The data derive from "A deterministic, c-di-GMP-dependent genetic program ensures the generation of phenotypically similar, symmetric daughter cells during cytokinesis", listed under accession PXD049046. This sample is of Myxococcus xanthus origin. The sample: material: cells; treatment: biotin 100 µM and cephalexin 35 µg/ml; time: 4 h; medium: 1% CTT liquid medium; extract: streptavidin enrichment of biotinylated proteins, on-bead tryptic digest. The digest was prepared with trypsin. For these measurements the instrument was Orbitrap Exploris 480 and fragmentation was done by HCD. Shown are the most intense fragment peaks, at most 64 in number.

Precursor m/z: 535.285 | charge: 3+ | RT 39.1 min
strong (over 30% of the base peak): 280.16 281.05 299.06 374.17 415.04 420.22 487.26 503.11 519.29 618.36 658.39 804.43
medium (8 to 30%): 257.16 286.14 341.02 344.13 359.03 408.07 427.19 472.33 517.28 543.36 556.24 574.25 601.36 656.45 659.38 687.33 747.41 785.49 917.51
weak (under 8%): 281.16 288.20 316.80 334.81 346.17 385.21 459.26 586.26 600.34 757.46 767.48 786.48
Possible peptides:
#1 EAPFELLGEVVWSK | confident
Modified residues: none | Formula: C76H114N16O22 | Intensity explained: 40% | Bond coverage: 7 of 13 | Species: Myxococcus xanthus | Neutral mass: 1602.833 Da | Order taken from the database: E1-E5, W12-K14
Peak labels: internal GEV = 286.14, internal PFE = 374.17, internal GEVV = 385.21, y3 = 420.22, y8(2+) = 459.26, internal PFEL = 487.26, y4 = 519.29, b5-18 = 556.24, b5 = 574.25, internal PFELL = 600.34, y5 = 618.36, b6 = 687.33, y6 = 747.41, y7 = 804.43, y8 = 917.51